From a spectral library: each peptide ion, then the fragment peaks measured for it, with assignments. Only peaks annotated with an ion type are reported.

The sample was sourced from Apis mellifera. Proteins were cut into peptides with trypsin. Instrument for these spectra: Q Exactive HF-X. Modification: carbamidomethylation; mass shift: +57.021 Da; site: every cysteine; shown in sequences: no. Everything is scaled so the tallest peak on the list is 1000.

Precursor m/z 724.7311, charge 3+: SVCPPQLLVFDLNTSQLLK
mz[120.081]=589 <immonium F>
mz[130.086]=199 <y1-17>
mz[133.043]=759 <immonium C(cam)>
mz[147.113]=399 <y1>
mz[159.113]=719 <a2>
mz[187.108]=292 <b2>
mz[216.098]=200 <NT internal>
mz[260.197]=231 <y2>
mz[263.103]=172 <FD internal>
mz[323.172]=383 <PPQ internal>
mz[347.139]=274 <b3>
mz[373.281]=177 <y3>
mz[436.256]=452 <PPQL internal>
mz[483.201]=203 <CPPQ internal>
mz[549.340]=427 <PPQLL internal>
mz[588.373]=295 <y5>
mz[648.410]=390 <PPQLLV internal>
mz[669.303]=583 <b6>
mz[689.420]=387 <y6>
mz[764.376]=194 <b7-18>
mz[782.387]=1000 <b7>
mz[786.436]=164 <y7-17>
mz[803.463]=844 <y7>
mz[877.463]=156 <b8-18>
mz[895.472]=406 <b8>
mz[916.547]=495 <y8>
mz[1031.574]=621 <y9>
mz[1161.625]=201 <y10-17>
mz[1178.645]=1000 <y10>
mz[1277.714]=427 <y11>
mz[1826.043]=428 <y16>
Confidence in the match: very strong, 99%

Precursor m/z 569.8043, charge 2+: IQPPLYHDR
mz[110.071]=18 <immonium H>
mz[136.076]=14 <immonium Y>
mz[175.119]=59 <y1>
mz[183.149]=12 <PL-28 internal>
mz[211.144]=12 <PL internal>
mz[214.155]=10 <a2>
mz[225.123]=30 <b2-17>
mz[242.149]=91 <b2>
mz[427.207]=18 <y3>
mz[504.256]=11 <y8-18(2+)>
mz[590.267]=45 <y4>
mz[703.350]=40 <y5>
mz[723.344]=75 <PPLYHD internal>
mz[800.403]=387 <y6>
mz[879.448]=15 <y7-18>
mz[880.432]=34 <y7-17>
mz[897.456]=1000 <y7>
Confidence in the match: very strong, 99%

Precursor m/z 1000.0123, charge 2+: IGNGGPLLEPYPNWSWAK
mz[136.076]=46 <immonium Y>
mz[147.113]=38 <y1>
mz[159.092]=75 <immonium W>
mz[183.150]=58 <PL-28 internal>
mz[211.145]=71 <PL internal>
mz[212.104]=52 <PN internal>
mz[218.150]=44 <y2>
mz[233.129]=40 <PY-28 internal>
mz[261.123]=33 <PY internal>
mz[324.229]=43 <PLL internal>
mz[404.230]=43 <y3>
mz[453.271]=59 <PLLE internal>
mz[479.225]=123 <b6-17>
mz[491.262]=116 <y4>
mz[581.343]=43 <a7>
mz[591.327]=34 <b7-18>
mz[592.310]=180 <b7-17>
mz[609.337]=31 <b7>
mz[677.342]=50 <y5>
mz[705.396]=58 <b8-17>
mz[742.333]=33 <PNWSWA internal>
mz[834.437]=51 <b9-17>
mz[851.460]=33 <b9>
mz[888.438]=517 <y7>
mz[1051.499]=82 <y8>
mz[1148.554]=1000 <y9>
mz[1259.583]=215 <y10-18>
mz[1277.597]=320 <y10>
mz[1390.680]=226 <y11>
mz[1600.806]=97 <y13>
Confidence in the match: very strong, 99%

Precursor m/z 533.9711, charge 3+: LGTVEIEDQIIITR
mz[101.071]=54 <immonium Q>
mz[102.055]=44 <immonium E>
mz[143.118]=52 <a2>
mz[175.119]=95 <y1>
mz[199.181]=56 <II-28 internal>
mz[215.139]=43 <IT internal>
mz[227.067]=51 <ED-18 internal>
mz[227.177]=44 <II internal>
mz[243.134]=36 <EI internal>
mz[244.093]=41 <DQ internal>
mz[245.077]=41 <ED internal>
mz[251.671]=51 <y4(2+)>
mz[254.151]=35 <b3-18>
mz[259.140]=89 <y2-17>
mz[272.161]=36 <b3>
mz[276.167]=135 <y2>
mz[387.189]=35 <GTVE internal>
mz[389.250]=425 <y3>
mz[482.263]=142 <b5-18>
mz[500.271]=83 <b5>
mz[502.335]=1000 <y4>
mz[615.419]=270 <y5>
mz[726.458]=44 <y6-17>
mz[858.502]=46 <y7>
Confidence in the match: very strong, 99%

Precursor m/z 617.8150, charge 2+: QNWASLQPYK
mz[101.070]=158 <a1>
mz[129.103]=70 <y1-18>
mz[130.087]=66 <y1-17>
mz[147.113]=172 <y1>
mz[159.092]=421 <immonium W>
mz[225.099]=161 <b2-18>
mz[226.083]=161 <b2-17>
mz[233.129]=158 <PY-28 internal>
mz[243.109]=181 <b2>
mz[261.123]=137 <PY internal>
mz[310.176]=151 <y2>
mz[389.218]=51 <y3-18>
mz[407.229]=1000 <y3>
mz[412.162]=216 <b3-17>
mz[482.214]=47 <b4-18>
mz[483.199]=64 <b4-17>
mz[517.277]=85 <y4-18>
mz[518.261]=155 <y4-17>
mz[535.289]=47 <y4>
mz[648.372]=83 <y5>
mz[682.331]=76 <b6-18>
mz[735.404]=495 <y6>
mz[806.441]=476 <y7>
mz[810.391]=216 <b7-18>
mz[975.493]=55 <y8-17>
mz[992.519]=253 <y8>
mz[1106.561]=68 <y9>
Confidence in the match: very strong, 99%

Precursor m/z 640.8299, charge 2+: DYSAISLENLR
mz[136.076]=105 <immonium Y>
mz[175.119]=48 <y1>
mz[251.102]=543 <a2>
mz[279.097]=107 <b2>
mz[288.203]=62 <y2>
mz[348.119]=250 <b3-18>
mz[366.128]=82 <b3>
mz[419.156]=129 <b4-18>
mz[531.287]=58 <y4>
mz[644.371]=100 <y5>
mz[731.404]=1000 <y6>
mz[844.489]=384 <y7>
mz[915.523]=139 <y8>
mz[1002.556]=475 <y9>
Confidence in the match: very strong, 99%